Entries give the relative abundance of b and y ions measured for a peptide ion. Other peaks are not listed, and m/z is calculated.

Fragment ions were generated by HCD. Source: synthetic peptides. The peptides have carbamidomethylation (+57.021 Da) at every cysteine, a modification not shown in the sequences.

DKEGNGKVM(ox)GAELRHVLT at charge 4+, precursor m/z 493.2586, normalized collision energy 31
    (120.066,38%) = y1+
    (233.150,14%) = y2+
    (244.129,13%) = b2+
    (369.735,6%) = y6++
    (373.172,11%) = b3+
    (414.714,2%) = b8++
    (488.232,2%) = b9++
    (501.252,9%) = b14+++
    (514.280,2%) = y14+++
    (533.287,8%) = y15+++
    (546.939,100%) = b15+++
    (571.803,3%) = y10++
    (576.302,9%) = y16+++
    (579.962,77%) = b16+++
    (616.782,4%) = b12++
    (617.656,20%) = b17+++
    (619.000,7%) = y17+++
    (621.337,4%) = y11++
    (751.375,6%) = b14++
    (819.904,26%) = b15++
    (869.439,4%) = b16++

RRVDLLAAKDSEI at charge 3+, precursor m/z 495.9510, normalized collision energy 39
    (132.102,13%) = y1+
    (157.108,7%) = b2++
    (264.156,100%) = b4++
    (313.210,2%) = b2+
    (320.698,11%) = b5++
    (377.240,24%) = b6++
    (412.759,61%) = b7++
    (448.277,55%) = b8++
    (512.325,23%) = b9++
    (527.305,10%) = b4+
    (569.838,27%) = b10++
    (591.298,3%) = y5+
    (662.336,2%) = y6+
    (677.875,7%) = b12++
    (753.473,2%) = b6+
    (824.510,4%) = b7+
    (895.547,6%) = b8+

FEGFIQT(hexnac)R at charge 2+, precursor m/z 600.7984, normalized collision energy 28
    (175.119,6%) = y1+
    (277.118,49%) = b2+
    (334.140,20%) = b3+
    (479.246,2%) = y2+
    (481.208,2%) = b4+
    (607.305,21%) = y3+
    (720.389,26%) = y4+
    (867.457,11%) = y5+
    (924.479,100%) = y6+
    (1053.521,9%) = y7+